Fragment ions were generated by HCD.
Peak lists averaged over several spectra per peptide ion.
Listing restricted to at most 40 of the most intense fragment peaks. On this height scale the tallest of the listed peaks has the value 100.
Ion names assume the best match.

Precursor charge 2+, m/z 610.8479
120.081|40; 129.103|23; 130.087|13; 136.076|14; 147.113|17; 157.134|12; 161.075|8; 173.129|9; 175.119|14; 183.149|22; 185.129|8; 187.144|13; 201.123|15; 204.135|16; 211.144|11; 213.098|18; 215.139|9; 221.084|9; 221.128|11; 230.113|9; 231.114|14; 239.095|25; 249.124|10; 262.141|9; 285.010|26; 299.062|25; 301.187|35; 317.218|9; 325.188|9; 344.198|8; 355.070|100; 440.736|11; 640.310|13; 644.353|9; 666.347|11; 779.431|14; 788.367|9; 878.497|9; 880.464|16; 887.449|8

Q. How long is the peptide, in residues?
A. Length: 11 residues.

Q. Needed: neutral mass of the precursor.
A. Computed: 1219.681 Da. Method: (m/z − 1.00728) × 2.

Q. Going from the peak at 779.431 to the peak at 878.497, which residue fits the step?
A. The two peaks differ by 99.066; this matches valine (V), residue mass 99.068.

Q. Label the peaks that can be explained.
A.
  147.113 y1+
  204.135 y2+
  317.218 y3+
  666.347 y6+
  779.431 y7+
  878.497 y8+
  215.139 b2+
  129.103 y1-H2O+
  130.087 y1-NH3+
  325.188 b3-H2O+
  887.449 b8-NH3+
  187.144 a2+
  120.081 immonium F

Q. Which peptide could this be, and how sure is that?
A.
  ITQVLFSDIGK	99%

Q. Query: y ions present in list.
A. y1, y2, y3, y6, y7 and y8.

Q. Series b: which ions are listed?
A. b2.